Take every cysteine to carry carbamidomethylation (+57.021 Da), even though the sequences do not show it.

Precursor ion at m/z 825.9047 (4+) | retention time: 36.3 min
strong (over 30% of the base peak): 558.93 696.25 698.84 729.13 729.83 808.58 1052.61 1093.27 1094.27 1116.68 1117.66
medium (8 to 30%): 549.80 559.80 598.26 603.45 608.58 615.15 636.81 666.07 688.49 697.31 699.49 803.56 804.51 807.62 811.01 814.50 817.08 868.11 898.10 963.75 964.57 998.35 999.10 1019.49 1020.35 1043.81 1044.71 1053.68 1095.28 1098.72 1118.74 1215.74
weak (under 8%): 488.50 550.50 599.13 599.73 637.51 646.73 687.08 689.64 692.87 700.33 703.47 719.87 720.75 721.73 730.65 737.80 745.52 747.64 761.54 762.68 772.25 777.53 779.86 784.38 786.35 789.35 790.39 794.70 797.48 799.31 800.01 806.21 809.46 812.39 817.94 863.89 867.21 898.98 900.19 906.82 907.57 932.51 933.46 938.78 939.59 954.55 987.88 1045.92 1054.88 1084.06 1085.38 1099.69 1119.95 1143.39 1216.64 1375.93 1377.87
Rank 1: SHKENKVEEIPDSTMSICVPSETVDEIVK [0.99]
PTMs: only the fixed ones; Molecular formula: C139H230N36O52S2; Share of listed intensity explained: 46%; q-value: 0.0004; Protein match: ATPase family AAA domain-containing protein 5 (ATAD5, Q96QE3); Residues: 273-301; Precursor neutral mass: 3299.590 Da; Order taken from the database: S1-I10, P11-I17, P20-S21, T23-V24, E26-V28
What each peak is: y4 at 488.50, y10++ at 558.93, b10++ at 598.26, y5 at 603.45, y11++ at 608.58, y12++ at 688.49, b18+++ at 696.25, b19+++ at 729.13, y7 at 803.56, y7 isotope at 804.51, b16-H2O++ at 898.10, y8 at 932.51, b17++ at 963.75, y9 or b27+++ at 1019.49, b18++ at 1043.81, b28+++ at 1052.61, b19++ at 1093.27, y10-H2O at 1098.72, y10 at 1116.68, y10 isotope at 1117.66, y11 at 1215.74, y11 isotope at 1216.64

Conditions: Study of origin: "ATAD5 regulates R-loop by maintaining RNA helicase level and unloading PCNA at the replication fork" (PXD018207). Source species: Homo sapiens. Sample details: strain: HEK293T; material: nuclear extract; treatment: bait Strep-tagII-ATAD5; extract: Strep-Tactin pull-down. Proteolytic enzyme: trypsin. The instrument in this experiment was Orbitrap Fusion Lumos; ions were fragmented by CID. The fragment scans are low resolution (about ±0.5 m/z).